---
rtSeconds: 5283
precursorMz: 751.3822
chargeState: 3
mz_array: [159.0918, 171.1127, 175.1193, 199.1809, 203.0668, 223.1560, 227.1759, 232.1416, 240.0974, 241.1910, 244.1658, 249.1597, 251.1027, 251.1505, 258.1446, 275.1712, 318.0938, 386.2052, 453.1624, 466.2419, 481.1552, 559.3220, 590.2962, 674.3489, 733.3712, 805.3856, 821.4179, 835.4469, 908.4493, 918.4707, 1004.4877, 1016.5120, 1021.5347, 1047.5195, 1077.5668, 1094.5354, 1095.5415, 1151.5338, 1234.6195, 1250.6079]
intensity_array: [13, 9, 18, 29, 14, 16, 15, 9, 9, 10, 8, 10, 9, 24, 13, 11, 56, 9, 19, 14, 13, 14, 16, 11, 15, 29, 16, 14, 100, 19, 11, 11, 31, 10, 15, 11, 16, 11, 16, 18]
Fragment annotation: 275.17 y2; 590.30 y4; 805.39 y6; 918.47 y7; 1047.52 y8; 227.18 b2; 835.45 b7; 1077.57 b9; 258.14 y2-NH3; 386.21 y3-H2O; 1004.49 y16-H2O++; 199.18 a2; 159.09 imm. W
Possible sequences:
1. LLNQHQTLEQELSQWEQK | 90%
Calculated mass: 2251.1233 Da
Explained intensity: 29%
Bond coverage: 8 of 17
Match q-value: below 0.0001
Precursor neutral mass: 2251.125 Da

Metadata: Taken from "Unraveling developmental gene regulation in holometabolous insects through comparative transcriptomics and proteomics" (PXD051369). The sample was prepared from Bombyx mori. Cleavage enzyme: trypsin. MS/MS on Orbitrap Exploris 480, fragmentation by HCD.